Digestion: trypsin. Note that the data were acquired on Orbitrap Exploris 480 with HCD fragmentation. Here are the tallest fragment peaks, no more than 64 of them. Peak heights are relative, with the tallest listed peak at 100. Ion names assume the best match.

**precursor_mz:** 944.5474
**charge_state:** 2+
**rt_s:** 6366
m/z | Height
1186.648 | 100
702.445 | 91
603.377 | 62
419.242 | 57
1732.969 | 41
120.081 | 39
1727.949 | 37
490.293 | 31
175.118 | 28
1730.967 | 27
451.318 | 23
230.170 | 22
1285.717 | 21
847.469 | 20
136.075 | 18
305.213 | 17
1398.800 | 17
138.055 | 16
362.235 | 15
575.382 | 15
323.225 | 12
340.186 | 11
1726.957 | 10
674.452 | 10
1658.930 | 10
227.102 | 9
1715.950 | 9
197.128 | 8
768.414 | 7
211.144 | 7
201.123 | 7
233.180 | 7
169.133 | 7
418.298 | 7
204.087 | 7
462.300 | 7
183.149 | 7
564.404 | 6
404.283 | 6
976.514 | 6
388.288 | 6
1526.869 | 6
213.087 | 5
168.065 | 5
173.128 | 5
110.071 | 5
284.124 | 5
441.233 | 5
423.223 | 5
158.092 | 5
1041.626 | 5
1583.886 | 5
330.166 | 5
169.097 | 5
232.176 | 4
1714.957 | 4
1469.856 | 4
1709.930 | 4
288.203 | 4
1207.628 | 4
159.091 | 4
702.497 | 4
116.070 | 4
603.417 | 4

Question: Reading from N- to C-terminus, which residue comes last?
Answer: R, arginine.

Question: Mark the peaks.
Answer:
- y1-NH3, 158.092
- internal-VP-CO, 169.133
- internal-TV-CO, 173.128
- y1, 175.118
- internal-PL-CO, 183.149
- internal-VP, 197.128
- internal-TV, 201.123
- internal-PL, 211.144
- y2, 288.203
- intact tag, 305.213
- internal-ETV, 330.166
- internal-PLE, 340.186
- b1, 362.235
- y3, 419.242
- internal-PLET, 441.233
- a2, 462.300
- b2, 490.293
- a3, 575.382
- b3, 603.377
- a4, 674.452
- b4, 702.445
- y7, 847.469
- y8, 976.514
- b7, 1041.626
- y10, 1186.648
- y11, 1285.717
- y12, 1398.800
- b11, 1469.856
- y13, 1526.869

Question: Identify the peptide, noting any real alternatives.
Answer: {"[TMTpro]-GQLVPLETVLDMLR": "confident, 99%"}

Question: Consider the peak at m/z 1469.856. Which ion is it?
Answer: Ion b11 is the peak at m/z 1469.856: the first 11 residues (GQLVPLETVLD), charge 1+.

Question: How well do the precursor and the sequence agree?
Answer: Calc. m/z 944.5485, error -1.1 ppm.

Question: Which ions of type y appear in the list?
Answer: y1, y2, y3, y7, y8, y10, y11, y12 and y13.

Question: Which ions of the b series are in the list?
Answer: b1, b2, b3, b4, b7 and b11.